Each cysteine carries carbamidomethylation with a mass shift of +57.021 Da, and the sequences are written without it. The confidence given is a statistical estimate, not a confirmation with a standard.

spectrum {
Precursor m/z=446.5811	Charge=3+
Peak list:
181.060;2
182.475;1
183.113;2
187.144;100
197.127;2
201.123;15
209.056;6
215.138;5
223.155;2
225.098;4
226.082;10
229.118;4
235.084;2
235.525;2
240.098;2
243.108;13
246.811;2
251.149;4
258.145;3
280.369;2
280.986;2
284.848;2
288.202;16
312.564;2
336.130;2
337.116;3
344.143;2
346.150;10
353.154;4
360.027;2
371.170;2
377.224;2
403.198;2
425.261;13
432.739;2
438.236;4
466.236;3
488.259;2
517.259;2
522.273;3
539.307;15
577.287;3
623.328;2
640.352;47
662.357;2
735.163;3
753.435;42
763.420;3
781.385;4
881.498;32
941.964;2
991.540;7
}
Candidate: TLNQQLTNHIR
Confidence: very high
Also possible: none found
Mods: none
Chemical formula: C56H96N20O18
Theoretical neutral mass: 1336.7211 Da
Precursor mass error: +0.2 ppm
Intensity explained: 74%
Source protein: Dynamin-2 (DNM2, P50570)
Position in protein: 280-290
Precursor neutral mass: 1336.721 Da
Peak annotations:
187.14,a2
640.35,y5
753.44,y6
881.50,y7
288.20,y2
539.31,y4
425.26,y3
243.11,int. NQ
991.54,y8-H2O
215.14,b2
353.15,int. TNH
251.15,int. HI
522.27,y4-NH3
432.74,y7-NH3^2
623.33,y5-NH3
223.16,int. HI-CO
377.22,y6^2
517.26,b9-NH3^2
371.17,int. NQQ
197.13,b2-H2O

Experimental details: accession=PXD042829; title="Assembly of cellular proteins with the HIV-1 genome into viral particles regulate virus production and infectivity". The specimen is from Homo sapiens. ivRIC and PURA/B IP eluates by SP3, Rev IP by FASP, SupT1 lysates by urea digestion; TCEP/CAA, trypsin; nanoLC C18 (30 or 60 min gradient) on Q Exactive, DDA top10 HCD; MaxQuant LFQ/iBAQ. The sample: strain: SupT1; material: Flag immunoprecipitate from cell lysate. Digestion enzyme: trypsin. Acquired on Q Exactive. Processing: isotope clusters collapsed and converted to charge 1; other peaks left as measured.